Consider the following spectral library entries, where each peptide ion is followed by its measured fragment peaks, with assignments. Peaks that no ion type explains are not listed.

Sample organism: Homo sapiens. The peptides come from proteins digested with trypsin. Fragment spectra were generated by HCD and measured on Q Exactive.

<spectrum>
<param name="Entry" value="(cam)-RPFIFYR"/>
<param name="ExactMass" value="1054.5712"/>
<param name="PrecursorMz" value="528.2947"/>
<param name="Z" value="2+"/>
<x>112.087 120.081 136.076 158.093 175.119 186.136 214.130 217.135 245.129 321.156 338.182 358.213 458.253 468.226 485.253 519.783 543.340 571.337 598.339 690.412 718.408 745.407 842.458 853.476 881.469</x>
<abundance>32 96 79 26 100 5 14 5 10 22 6 6 6 8 7 11 12 24 7 12 32 8 74 15 15</abundance>
<annotation>"Imm-R-NH3" "Imm-F" "Imm-Y" "y1-NH3" "y1" "a1" "b1" "internal-PF-CO" "internal-PF" "y2-NH3" "y2" "internal-PFI" "b3" "y3-NH3" "y3" "prec-NH3++" "a4" "b4" "y4" "a5" "b5" "y5" "y6" "a6" "b6"</annotation>
</spectrum>
Estimated confidence: 85%

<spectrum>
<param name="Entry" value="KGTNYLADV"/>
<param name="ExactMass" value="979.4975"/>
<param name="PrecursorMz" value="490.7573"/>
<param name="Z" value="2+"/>
<x>118.086 136.076 169.097 215.103 233.113 273.118 287.171 300.155 304.151 379.162 384.188 401.215 436.183 536.284 546.269 547.252 564.278 649.368 659.352 660.339 677.363 720.406 730.388 731.376 748.400 846.407 863.427</x>
<abundance>100 41 7 20 91 4 4 5 4 6 13 13 8 8 9 16 52 8 5 8 29 7 5 5 27 4 47</abundance>
<annotation>"y1" "Imm-Y" "b2-NH3" "y2-H2O" "y2" "internal-GTN" "b3" "internal-LAD" "y3" "internal-TNY" "b4-NH3" "b4" "internal-GTNY" "a5" "b5-H2O" "b5-NH3" "b5" "a6" "b6-H2O" "b6-NH3" "b6" "a7" "b7-H2O" "b7-NH3" "b7" "b8-NH3" "b8"</annotation>
</spectrum>
Estimated confidence: 99%

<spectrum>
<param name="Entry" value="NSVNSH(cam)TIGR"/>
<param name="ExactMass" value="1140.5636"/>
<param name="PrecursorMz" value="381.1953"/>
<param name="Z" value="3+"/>
<x>110.071 112.087 158.092 159.113 169.097 174.087 175.119 184.072 187.109 197.129 202.082 214.118 215.114 215.139 232.141 282.120 311.674 320.680 345.225 355.191 364.197 412.211 412.706 421.218 446.273 470.751 514.267 640.354 727.386 841.428</x>
<abundance>44 14 23 65 39 62 56 16 22 25 33 12 16 22 62 21 19 52 40 20 49 19 33 88 100 23 13 27 26 19</abundance>
<annotation>"Imm-H" "Imm-R-NH3" "y1-NH3" "internal-SV-CO" "internal-SV-H2O" "a2" "y1" "b2-H2O" "internal-SV" "internal-TI-H2O" "b2" "internal-VN" "y2-NH3" "internal-TI" "y2" "internal-SH(cam)" "y5-H2O++" "y5++" "y3" "y6-H2O++" "y6++" "y7-H2O++" "y7-NH3++" "y7++" "y4" "y8++" "y9++" "y5" "y6" "y7"</annotation>
</spectrum>
Estimated confidence: 90%

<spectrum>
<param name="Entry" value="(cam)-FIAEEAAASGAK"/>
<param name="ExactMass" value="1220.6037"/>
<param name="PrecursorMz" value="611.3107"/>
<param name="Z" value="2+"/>
<x>102.055 120.081 129.103 130.087 147.113 157.134 159.077 173.092 177.103 185.129 201.088 201.124 218.151 275.172 290.187 318.182 330.130 362.204 389.219 401.167 433.241 504.279 518.265 575.318 704.360 833.401 886.434 904.439 1017.522</x>
<abundance>3 9 13 3 6 3 1 2 100 2 3 2 2 6 92 12 3 12 4 3 8 6 2 7 7 10 2 48 5</abundance>
<annotation>"Imm-E" "Imm-F" "y1-H2O" "y1-NH3" "y1" "internal-IA-CO" "internal-AS" "internal-AE-CO" "a1" "internal-IA" "internal-AE" "y2-NH3" "y2" "y3" "a2" "b2" "internal-AEE" "y4" "b3" "internal-AEEA" "y5" "y6" "b4" "y7" "y8" "y9" "y10-H2O" "y10" "y11"</annotation>
</spectrum>
Estimated confidence: 85%